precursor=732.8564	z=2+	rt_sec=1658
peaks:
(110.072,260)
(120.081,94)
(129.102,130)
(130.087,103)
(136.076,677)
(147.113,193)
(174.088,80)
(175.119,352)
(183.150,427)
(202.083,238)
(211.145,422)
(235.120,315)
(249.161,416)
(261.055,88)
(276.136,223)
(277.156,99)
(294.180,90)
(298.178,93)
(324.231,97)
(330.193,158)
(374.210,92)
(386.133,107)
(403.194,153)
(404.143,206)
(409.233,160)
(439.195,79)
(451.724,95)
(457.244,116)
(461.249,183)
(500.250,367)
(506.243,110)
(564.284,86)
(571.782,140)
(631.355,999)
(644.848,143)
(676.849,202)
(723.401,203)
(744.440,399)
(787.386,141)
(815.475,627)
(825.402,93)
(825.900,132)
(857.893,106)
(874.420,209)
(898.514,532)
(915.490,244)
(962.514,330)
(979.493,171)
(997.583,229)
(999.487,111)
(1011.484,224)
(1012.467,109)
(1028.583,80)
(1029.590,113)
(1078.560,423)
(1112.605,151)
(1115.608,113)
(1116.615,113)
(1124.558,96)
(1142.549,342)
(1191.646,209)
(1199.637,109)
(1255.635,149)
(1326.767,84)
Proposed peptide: NSSDVM[Oxidation]AIGLNATR (almost certain)
Molecular formula: C58H101N19O23S
Calculated monoisotopic mass: 1463.7038 Da
Error: -3.8 ppm
Cleavages seen: 8 of 13
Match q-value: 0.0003
Source protein: Protein SDA1 homolog (Mys45A, Q7KKH3)
Taxon: Drosophila melanogaster
Neutral mass: 1463.698 Da
Order not shown by the fragments: N1-S2, S3-D4, G9-L10, N11-T13
Peaks accounted for: 175.119 -> y1+, 461.249 -> y4+, 631.355 -> y6+, 744.440 -> y7+, 815.475 -> y8+, 962.514 -> y9+, 202.083 -> b2+, 404.143 -> b4+, 898.514 -> y9-CH4SO+, 997.583 -> y10-CH4SO+, 1112.605 -> y11-CH4SO+, 1199.637 -> y12-CH4SO+, 386.133 -> b4-H2O+, 174.088 -> a2+

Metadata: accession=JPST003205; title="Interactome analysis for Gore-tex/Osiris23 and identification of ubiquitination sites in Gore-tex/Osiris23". The analysed material came from Drosophila melanogaster. The study asks how the ER protein Gore-tex/Osiris23 (Gox) drives nanopore formation in Drosophila olfactory hair cuticle through ER-phagy and endocytosis. Affinity purification mass spectrometry of tagged Gox expressed in S2 cells was used to find interacting proteins, and a PTM analysis mapped Gox ubiquitination sites. Sample conditions: strain: Schneider 2 (S2) cells; material: cultured cells; medium: Sf-900II serum-free medium. Digest: trypsin.